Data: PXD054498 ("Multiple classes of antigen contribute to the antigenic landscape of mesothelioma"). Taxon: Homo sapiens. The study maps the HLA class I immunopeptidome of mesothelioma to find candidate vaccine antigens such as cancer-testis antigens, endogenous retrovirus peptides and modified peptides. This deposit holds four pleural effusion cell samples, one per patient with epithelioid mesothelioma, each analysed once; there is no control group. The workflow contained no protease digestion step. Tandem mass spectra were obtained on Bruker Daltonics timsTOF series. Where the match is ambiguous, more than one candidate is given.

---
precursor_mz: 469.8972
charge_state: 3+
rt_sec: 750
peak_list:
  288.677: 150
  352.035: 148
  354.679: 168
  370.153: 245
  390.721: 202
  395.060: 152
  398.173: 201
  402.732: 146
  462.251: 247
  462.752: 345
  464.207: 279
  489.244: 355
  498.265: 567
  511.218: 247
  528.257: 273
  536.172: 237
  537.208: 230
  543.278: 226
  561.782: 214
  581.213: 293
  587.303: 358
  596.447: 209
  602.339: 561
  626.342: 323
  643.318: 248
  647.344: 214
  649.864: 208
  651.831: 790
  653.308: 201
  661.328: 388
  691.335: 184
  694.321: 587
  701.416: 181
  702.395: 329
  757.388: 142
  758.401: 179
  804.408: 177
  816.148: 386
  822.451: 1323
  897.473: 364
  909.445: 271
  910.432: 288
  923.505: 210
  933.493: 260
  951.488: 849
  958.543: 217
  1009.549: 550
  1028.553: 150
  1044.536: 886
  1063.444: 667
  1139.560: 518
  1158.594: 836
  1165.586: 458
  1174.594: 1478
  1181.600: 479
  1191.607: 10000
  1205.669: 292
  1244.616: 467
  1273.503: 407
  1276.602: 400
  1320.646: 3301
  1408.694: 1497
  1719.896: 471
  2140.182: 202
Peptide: SEFFRDKKTSY (prob. 99%)
PTMs: none; Calculated mass: 1406.6830 Da; Precursor mass error: -9.4 ppm; Source protein: Caspase recruitment domain-containing protein 6 (CARD6, Q9BX69); Residues: 145-155; Taxon: Homo sapiens; Measured neutral mass: 1406.670 Da; Stretches of unproven order: R5-D6, S10-Y11
Ion assignments: 1191.61 -> y9; 1320.65 -> y10; 1174.59 -> y9-NH3; 1044.54 -> y8; 651.83 -> y10-H2O^2; 1139.56 -> b9; 897.47 -> y7; 587.30 -> y9-H2O^2; 626.34 -> y5; 910.43 -> b7; 511.22 -> b4; 370.15 -> y3; 561.78 -> b9-NH3^2